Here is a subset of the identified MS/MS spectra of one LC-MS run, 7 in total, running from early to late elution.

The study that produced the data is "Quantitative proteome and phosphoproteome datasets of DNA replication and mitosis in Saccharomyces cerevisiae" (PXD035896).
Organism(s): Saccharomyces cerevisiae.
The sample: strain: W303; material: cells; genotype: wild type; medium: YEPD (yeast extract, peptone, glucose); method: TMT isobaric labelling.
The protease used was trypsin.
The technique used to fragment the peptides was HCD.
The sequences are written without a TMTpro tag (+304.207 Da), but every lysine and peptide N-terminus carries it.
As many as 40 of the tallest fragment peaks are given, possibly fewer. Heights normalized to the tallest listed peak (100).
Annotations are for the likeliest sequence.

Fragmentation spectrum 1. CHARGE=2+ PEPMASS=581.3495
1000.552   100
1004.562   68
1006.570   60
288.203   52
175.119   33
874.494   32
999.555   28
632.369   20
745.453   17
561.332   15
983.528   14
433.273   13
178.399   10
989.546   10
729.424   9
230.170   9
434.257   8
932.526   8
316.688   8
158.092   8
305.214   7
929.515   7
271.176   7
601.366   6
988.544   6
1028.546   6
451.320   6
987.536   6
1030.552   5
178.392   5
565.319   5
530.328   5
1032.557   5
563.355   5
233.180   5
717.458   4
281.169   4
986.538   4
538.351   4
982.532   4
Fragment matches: {"175.119": "y1", "288.203": "y2", "530.328": "y4", "601.366": "y5", "729.424": "y6", "433.273": "b1", "561.332": "b2", "632.369": "b3", "745.453": "b4", "874.494": "b5", "158.092": "y1-NH3", "271.176": "y2-NH3", "717.458": "a4", "305.214": "whole tag"}
Best match: QQALELR - 99%
Molecular formula: C44[13C]7H89N13[15N]2O15 | Precursor error: +0.5 ppm | Backbone bonds with an ion: 6 of 6 | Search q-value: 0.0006 | Observed mass: 1160.684 Da

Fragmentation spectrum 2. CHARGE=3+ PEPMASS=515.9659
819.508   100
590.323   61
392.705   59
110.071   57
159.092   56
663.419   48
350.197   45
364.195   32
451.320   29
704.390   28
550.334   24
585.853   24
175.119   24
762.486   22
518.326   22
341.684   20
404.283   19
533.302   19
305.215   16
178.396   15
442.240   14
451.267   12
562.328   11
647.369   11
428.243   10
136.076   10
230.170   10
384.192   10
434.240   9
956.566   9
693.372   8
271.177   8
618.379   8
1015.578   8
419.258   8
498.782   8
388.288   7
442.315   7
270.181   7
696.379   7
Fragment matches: {"175.119": "y1", "451.267": "y3", "550.334": "y4", "663.419": "y5", "762.486": "y6", "819.508": "y7", "956.566": "y8", "419.258": "b2", "533.302": "b3", "590.323": "b4", "364.195": "b5^2+", "392.705": "b6^2+", "442.240": "b7^2+", "498.782": "b8^2+", "271.177": "y2-NH3", "434.240": "y3-NH3", "384.192": "b6-NH3^2+", "562.328": "a4", "270.181": "internal-GVI", "110.071": "Imm-H", "136.076": "Imm-Y", "305.215": "whole tag"}
Best match: GGNGHGVIVYLR - 99%
Molecular formula: C63[13C]7H113N19[15N]2O18 | Precursor error: +0.7 ppm | Backbone bonds with an ion: 9 of 11 | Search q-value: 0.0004 | Observed mass: 1544.876 Da

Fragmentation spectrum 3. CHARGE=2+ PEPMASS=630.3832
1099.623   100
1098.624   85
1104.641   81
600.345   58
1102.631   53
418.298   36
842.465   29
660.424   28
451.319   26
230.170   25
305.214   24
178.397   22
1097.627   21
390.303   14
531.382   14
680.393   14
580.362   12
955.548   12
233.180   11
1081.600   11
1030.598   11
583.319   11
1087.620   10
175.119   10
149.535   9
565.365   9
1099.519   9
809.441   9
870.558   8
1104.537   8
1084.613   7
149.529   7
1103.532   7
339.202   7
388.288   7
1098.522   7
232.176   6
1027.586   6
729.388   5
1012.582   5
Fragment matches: {"175.119": "y1", "600.345": "y5", "729.388": "y6", "842.465": "y7", "418.298": "b1", "531.382": "b2", "660.424": "b3", "870.558": "b5", "583.319": "y5-NH3", "390.303": "a1", "339.202": "internal-PLQ", "305.214": "whole tag"}
Best match: IIEPLQSR - 98%
Molecular formula: C50[13C]7H99N13[15N]2O16 | Precursor error: -4.1 ppm | Backbone bonds with an ion: 5 of 7 | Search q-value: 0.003 | Observed mass: 1258.752 Da

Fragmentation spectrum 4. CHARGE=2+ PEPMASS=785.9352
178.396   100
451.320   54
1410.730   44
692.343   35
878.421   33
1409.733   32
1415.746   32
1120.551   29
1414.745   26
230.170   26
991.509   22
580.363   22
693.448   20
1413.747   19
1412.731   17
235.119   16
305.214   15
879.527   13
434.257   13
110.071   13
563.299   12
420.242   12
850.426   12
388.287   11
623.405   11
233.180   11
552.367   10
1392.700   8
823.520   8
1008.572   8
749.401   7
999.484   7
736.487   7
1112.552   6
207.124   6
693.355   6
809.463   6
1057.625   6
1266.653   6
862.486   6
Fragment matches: {"451.320": "y1", "580.363": "y2", "693.448": "y3", "879.527": "y4", "1008.572": "y5", "434.257": "b1", "563.299": "b2", "692.343": "b3", "878.421": "b4", "991.509": "b5", "1120.551": "b6", "850.426": "a4", "305.214": "whole tag"}
Best match: EEEWLEK - 99%
Molecular formula: C59[13C]14H113N11[15N]4O22 | Precursor error: +1.4 ppm | Backbone bonds with an ion: 6 of 6 | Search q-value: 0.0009 | Observed mass: 1569.856 Da

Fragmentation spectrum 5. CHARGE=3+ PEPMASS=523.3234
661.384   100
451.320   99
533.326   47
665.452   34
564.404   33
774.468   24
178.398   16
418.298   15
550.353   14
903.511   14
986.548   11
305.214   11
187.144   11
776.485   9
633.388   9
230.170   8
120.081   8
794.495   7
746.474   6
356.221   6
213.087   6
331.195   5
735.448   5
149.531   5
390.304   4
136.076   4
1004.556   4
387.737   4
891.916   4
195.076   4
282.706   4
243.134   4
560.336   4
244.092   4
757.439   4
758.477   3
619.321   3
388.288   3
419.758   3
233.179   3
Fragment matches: {"451.320": "y1", "564.404": "y2", "282.706": "y2^2+", "665.452": "y3", "794.495": "y4", "418.298": "b1", "533.326": "b2", "661.384": "b3", "774.468": "b4", "903.511": "b5", "1004.556": "b6", "776.485": "y4-H2O", "757.439": "b4-NH3", "986.548": "b6-H2O", "390.304": "a1", "633.388": "a3", "746.474": "a4", "243.134": "internal-LE", "244.092": "internal-DQ", "305.214": "whole tag"}
Best match: LDQLETLK - 99%
Molecular formula: C58[13C]14H124N12[15N]4O21 | Precursor error: +0.4 ppm | Backbone bonds with an ion: 7 of 7 | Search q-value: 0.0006 | Observed mass: 1566.948 Da

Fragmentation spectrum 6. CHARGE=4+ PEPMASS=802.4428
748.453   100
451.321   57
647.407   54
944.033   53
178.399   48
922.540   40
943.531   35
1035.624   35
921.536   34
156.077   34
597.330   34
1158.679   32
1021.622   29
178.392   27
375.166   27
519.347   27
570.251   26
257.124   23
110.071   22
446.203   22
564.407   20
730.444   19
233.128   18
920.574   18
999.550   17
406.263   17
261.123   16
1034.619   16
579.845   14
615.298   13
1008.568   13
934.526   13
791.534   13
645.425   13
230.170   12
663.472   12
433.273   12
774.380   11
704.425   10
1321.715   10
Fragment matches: {"451.321": "y1", "564.407": "y2", "663.472": "y3", "791.534": "y4", "920.574": "y5", "1021.622": "y6", "1158.679": "y7", "579.845": "y7^2+", "943.531": "y14^2+", "406.263": "b1", "519.347": "b2", "647.407": "b3", "748.453": "b4", "1008.568": "b6", "1321.715": "b9", "934.526": "y14-H2O^2+", "730.444": "b4-H2O", "233.128": "internal-PY-CO", "261.123": "internal-PY", "375.166": "internal-PYN", "446.203": "internal-PYNA", "615.298": "internal-PTSSLE", "110.071": "Imm-H", "944.033": "y14^2+ M+1"}
Best match: TLQTPYNAQPTSSLEIHTEQVIK - 99%
Molecular formula: C130[13C]14H234N32[15N]4O45 | Precursor error: -1.8 ppm | Backbone bonds with an ion: 13 of 22 | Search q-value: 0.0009 | Observed mass: 3205.742 Da

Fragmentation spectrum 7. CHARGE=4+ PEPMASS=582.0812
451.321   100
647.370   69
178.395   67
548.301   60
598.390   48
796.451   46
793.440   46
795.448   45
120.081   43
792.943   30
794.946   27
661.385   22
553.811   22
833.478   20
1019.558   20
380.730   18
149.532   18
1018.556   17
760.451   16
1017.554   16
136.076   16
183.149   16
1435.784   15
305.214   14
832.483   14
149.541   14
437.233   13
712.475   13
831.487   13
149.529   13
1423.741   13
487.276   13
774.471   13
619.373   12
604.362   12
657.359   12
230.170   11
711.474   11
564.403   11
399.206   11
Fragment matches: {"451.321": "y1", "598.390": "y2", "711.474": "y3", "548.301": "b2", "647.370": "b3", "760.451": "b4", "831.487": "b5", "1017.554": "b7", "619.373": "a3", "120.081": "Imm-F", "305.214": "whole tag", "1018.556": "b7 M+1", "1019.558": "b7 M+2"}
Best match: ENVLAADPLSNDALFK - 99%
Molecular formula: C92[13C]14H171N21[15N]4O32 | Precursor error: +3.6 ppm | Backbone bonds with an ion: 8 of 15 | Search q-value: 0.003 | Observed mass: 2324.296 Da